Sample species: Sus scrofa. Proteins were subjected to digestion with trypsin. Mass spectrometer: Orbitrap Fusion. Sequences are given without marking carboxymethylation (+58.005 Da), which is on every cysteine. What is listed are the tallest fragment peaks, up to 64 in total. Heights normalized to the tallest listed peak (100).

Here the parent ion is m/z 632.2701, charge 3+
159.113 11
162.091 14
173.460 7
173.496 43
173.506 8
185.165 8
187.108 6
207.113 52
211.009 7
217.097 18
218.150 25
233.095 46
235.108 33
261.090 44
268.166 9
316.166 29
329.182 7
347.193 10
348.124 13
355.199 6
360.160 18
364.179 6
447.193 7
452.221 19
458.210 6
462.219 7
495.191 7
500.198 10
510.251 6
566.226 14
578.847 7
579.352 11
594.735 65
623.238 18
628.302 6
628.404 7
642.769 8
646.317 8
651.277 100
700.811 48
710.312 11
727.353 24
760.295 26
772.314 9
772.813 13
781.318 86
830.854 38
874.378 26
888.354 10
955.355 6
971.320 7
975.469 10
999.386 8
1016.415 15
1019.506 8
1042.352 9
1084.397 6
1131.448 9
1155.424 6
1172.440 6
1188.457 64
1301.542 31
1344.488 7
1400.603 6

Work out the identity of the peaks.
218.150  y2+ +AK
347.193  y3+ +E
462.219  y4+ +D
623.238  y5+ +C
760.295  y6+ +H
888.354  y7+ +Q
1016.415  y8+ +Q
1131.448  y9+ +D
566.226  y9++
1188.457  y10+ +G
594.735  y10++
1301.542  y11+ +L
651.277  y11++
1400.603  y12+ +V
700.811  y12++
781.318  y13++ +C
830.854  y14++ +V
874.378  y15++ +S
235.108  b2+ +FS
495.191  b4+ +VC
329.182  y3-H2O+
999.386  y8-NH3+
500.198  y8-NH3++
642.769  y11-NH3++
772.314  y13-H2O++
772.813  y13-NH3++
217.097  b2-H2O+
316.166  b3-H2O+
207.113  a2+
159.113  internal-SV-CO
187.108  internal-SV
233.095  internal-VC-CO
261.090  internal-VC
348.124  internal-SVC
360.160  internal-VCV
447.193  internal-SVCV

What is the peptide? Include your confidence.
FSVCVLGDQQHCDEAK - very high, 99%

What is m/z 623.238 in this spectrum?
Identity of m/z 623.238: y5+ - the last 5 residues (CDEAK), charge 1+.

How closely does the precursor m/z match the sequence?
The error is +0.6 ppm, given a calculated m/z of 632.2697.